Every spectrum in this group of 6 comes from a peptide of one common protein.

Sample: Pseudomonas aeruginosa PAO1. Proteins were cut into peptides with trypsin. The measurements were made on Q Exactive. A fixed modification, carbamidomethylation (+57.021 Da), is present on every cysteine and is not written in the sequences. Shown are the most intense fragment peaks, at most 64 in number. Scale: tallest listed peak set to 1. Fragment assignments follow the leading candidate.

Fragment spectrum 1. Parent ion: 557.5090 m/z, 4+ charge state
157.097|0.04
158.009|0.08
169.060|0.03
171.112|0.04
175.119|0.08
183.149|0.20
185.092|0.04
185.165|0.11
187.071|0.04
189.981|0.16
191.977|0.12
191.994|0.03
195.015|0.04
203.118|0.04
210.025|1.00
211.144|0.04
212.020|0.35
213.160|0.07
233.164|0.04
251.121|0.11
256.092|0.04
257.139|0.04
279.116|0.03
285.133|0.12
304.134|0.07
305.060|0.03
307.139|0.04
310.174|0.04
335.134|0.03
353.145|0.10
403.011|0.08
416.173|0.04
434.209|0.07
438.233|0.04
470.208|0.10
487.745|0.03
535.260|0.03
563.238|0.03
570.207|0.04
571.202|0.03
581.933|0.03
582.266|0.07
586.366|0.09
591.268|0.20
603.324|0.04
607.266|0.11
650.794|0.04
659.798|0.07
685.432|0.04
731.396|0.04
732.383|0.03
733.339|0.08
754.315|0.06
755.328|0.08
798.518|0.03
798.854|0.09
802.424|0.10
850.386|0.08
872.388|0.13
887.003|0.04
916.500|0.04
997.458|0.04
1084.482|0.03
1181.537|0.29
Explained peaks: 169.060 b2-H2O; 187.071 b2; 256.092 b3-H2O; 304.134 y4++; 310.174 y2; 353.145 b4-H2O; 416.173 internal-MFH; 470.208 y3; 563.238 internal-FMFH; 581.933 y14+++; 582.266 y10-H2O++; 591.268 y10++; 607.266 y4; 650.794 y11-H2O++; 659.798 y11++; 733.339 y12++; 798.854 y13++; 850.386 y7; 872.388 y14++; 997.458 y8; 1084.482 y9; 1181.537 y10
First choice: EGSPLFMFHPSFGSVHCYK
Chance of being right: 99%

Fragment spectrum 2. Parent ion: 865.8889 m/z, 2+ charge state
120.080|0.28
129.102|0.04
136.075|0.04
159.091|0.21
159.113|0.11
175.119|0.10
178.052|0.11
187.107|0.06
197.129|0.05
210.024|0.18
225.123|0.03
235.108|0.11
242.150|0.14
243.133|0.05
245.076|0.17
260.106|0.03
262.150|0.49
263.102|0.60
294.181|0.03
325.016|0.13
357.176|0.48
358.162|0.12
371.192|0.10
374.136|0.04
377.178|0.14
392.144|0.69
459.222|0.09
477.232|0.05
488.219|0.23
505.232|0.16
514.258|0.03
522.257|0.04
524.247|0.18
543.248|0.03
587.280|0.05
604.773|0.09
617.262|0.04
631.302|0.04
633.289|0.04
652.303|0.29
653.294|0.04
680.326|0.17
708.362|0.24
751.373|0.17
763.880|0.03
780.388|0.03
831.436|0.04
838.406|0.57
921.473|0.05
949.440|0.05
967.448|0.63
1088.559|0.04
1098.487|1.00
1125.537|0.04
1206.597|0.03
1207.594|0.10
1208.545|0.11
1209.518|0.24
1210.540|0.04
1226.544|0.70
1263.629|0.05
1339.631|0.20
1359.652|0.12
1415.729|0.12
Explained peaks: 120.080 Imm-F; 159.113 internal-SV-CO; 175.119 y1; 187.107 internal-SV; 225.123 internal-EL-H2O; 235.108 a2; 242.150 internal-LQ; 243.133 internal-EL; 245.076 internal-DE; 260.106 internal-QM; 262.150 y2; 263.102 b2; 358.162 internal-DEL; 371.192 internal-ELQ; 374.136 b3-H2O; 377.178 y3; 392.144 b3; 477.232 a4; 505.232 b4; 524.247 y4; 604.773 y10-H2O++; 633.289 b5; 652.303 y5; 751.373 y6; 838.406 y7; 949.440 y8-H2O; 967.448 y8; 1098.487 y9; 1208.545 y10-H2O; 1209.518 y10-NH3; 1226.544 y10; 1339.631 y11
First choice: FDELQMESVQFDSR
Chance of being right: 99%

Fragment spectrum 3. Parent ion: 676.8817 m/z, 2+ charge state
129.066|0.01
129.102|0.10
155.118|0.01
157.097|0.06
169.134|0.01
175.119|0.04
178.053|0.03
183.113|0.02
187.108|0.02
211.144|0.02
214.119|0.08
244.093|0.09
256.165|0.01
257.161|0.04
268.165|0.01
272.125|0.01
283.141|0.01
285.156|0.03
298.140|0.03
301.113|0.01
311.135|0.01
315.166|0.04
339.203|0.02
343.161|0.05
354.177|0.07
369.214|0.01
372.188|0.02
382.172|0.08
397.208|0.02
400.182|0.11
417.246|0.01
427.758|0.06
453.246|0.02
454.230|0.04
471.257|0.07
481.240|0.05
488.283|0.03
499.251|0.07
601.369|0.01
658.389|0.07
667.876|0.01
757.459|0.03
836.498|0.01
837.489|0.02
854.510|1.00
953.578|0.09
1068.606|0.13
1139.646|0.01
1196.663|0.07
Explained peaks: 129.066 internal-GA; 129.102 a2; 157.097 b2; 175.119 y1; 214.119 b3; 244.093 internal-GAD; 257.161 a4; 285.156 b4; 343.161 internal-VGAD; 372.188 a5; 382.172 b5-H2O; 400.182 b5; 417.246 y3; 427.758 y8++; 471.257 y4-NH3; 481.240 b6-H2O; 488.283 y4; 499.251 b6; 601.369 y5; 658.389 y6; 667.876 precursor-H2O++; 757.459 y7; 836.498 y8-H2O; 837.489 y8-NH3; 854.510 y8; 953.578 y9; 1068.606 y10; 1139.646 y11; 1196.663 y12
First choice: GVGADVPVGLALER
Chance of being right: 99%

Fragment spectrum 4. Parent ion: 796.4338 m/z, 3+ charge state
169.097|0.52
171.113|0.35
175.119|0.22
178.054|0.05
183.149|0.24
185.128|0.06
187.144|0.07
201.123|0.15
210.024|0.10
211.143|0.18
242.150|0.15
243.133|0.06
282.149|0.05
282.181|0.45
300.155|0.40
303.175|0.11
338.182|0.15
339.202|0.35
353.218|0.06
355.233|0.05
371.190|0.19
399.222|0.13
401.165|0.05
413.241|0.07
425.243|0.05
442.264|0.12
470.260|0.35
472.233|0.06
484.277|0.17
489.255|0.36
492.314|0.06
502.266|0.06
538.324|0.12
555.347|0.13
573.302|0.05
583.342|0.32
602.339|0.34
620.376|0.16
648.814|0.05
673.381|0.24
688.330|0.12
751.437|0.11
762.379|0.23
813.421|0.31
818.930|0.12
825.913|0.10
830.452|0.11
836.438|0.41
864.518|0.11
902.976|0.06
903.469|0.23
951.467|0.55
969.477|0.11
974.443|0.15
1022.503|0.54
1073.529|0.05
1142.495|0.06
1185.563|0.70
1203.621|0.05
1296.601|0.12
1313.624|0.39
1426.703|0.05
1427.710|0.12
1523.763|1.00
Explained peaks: 169.097 internal-PA; 171.113 b2; 175.119 y1; 183.149 internal-LP-CO; 185.128 internal-AL; 211.143 internal-LP; 242.150 internal-IQ; 243.133 internal-LE; 282.149 b3-H2O; 282.181 internal-ALP; 300.155 b3; 303.175 y2; 339.202 internal-PIQ; 353.218 internal-ALPA; 399.222 b4; 413.241 internal-LEVA; 442.264 a5; 470.260 b5; 472.233 y3-NH3; 489.255 y3; 492.314 internal-PALPI; 502.266 internal-PIQY; 555.347 a6; 573.302 internal-PIQYA; 583.342 b6; 602.339 y4; 620.376 internal-PALPIQ; 673.381 y5; 688.330 internal-PIQYAD; 751.437 b8; 762.379 y12++; 818.930 y13++; 836.438 y6; 864.518 b9; 902.976 y15++; 951.467 y7; 1022.503 y8; 1185.563 y9; 1296.601 y10-NH3; 1313.624 y10; 1426.703 y11; 1523.763 y12
First choice: GLEVALPALPIQYADYALWQR
Chance of being right: 99%

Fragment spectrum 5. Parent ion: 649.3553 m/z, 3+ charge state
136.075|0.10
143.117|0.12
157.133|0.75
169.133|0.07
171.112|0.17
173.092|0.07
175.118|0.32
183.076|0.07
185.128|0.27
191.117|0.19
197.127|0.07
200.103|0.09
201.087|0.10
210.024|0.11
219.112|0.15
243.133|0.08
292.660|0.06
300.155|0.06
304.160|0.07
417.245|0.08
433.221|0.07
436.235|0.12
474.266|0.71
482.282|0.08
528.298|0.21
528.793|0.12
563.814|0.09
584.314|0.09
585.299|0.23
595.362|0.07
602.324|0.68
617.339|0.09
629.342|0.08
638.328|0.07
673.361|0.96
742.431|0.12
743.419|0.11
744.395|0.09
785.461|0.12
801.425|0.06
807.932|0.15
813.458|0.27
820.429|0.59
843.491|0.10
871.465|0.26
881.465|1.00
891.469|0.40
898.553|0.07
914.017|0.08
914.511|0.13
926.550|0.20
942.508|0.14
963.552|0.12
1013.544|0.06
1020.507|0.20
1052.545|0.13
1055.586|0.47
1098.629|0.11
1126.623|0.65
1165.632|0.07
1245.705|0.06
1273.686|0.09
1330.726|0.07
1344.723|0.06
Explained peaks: 143.117 internal-GL-CO; 157.133 a2; 169.133 internal-PV-CO; 171.112 internal-GL; 173.092 internal-EA-CO; 175.118 y1; 183.076 internal-EA-H2O; 185.128 b2; 191.117 internal-AF-CO; 197.127 internal-PV; 200.103 internal-AQ; 201.087 internal-EA; 219.112 internal-AF; 243.133 internal-LE; 292.660 y5-H2O++; 300.155 internal-GLE; 304.160 y2; 417.245 y3; 433.221 internal-FER; 474.266 y4; 528.298 b9++; 563.814 b10++; 584.314 y5-H2O; 585.299 y5-NH3; 602.324 y5; 617.339 b5; 673.361 y6; 785.461 a7; 807.932 y14++; 813.458 b7; 820.429 y7; 881.465 y15++; 891.469 y8; 898.553 a8; 926.550 b8; 1020.507 y9; 1055.586 b9; 1098.629 a10; 1126.623 b10; 1273.686 b11; 1344.723 b12
First choice: ALFERPVLEAFAQGLER
Chance of being right: 99%

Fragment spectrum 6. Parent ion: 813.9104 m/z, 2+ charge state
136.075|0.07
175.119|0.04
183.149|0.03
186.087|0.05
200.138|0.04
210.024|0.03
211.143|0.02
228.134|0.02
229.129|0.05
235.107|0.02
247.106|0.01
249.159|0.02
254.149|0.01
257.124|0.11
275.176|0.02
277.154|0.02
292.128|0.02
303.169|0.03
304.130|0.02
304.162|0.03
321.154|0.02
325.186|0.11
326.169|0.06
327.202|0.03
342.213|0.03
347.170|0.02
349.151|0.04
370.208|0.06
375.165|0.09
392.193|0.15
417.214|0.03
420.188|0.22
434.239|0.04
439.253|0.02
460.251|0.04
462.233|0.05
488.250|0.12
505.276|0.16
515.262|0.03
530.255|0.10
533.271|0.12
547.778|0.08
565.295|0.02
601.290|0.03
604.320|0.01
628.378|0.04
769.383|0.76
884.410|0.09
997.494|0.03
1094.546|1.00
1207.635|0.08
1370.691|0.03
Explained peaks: 136.075 Imm-Y; 175.119 y1; 183.149 internal-LP-CO; 186.087 b3; 211.143 internal-LP; 229.129 a4; 235.107 internal-AY; 249.159 internal-YL-CO; 257.124 b4; 277.154 internal-YL; 292.128 internal-GAY; 304.162 y2; 326.169 internal-PLD; 349.151 internal-GGAY; 392.193 a5; 420.188 b5; 439.253 internal-LPLD; 505.276 a6; 515.262 b6-H2O; 530.255 y4; 533.271 b6; 547.778 y10++; 565.295 internal-PLDPAA; 601.290 y5; 604.320 y11++; 769.383 y7; 884.410 y8; 997.494 y9; 1094.546 y10; 1207.635 y11; 1370.691 y12
First choice: AGGAYLPLDPAAPEER
Chance of being right: 99%

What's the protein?
Pyoverdine synthetase D (pvdD, Q9I182).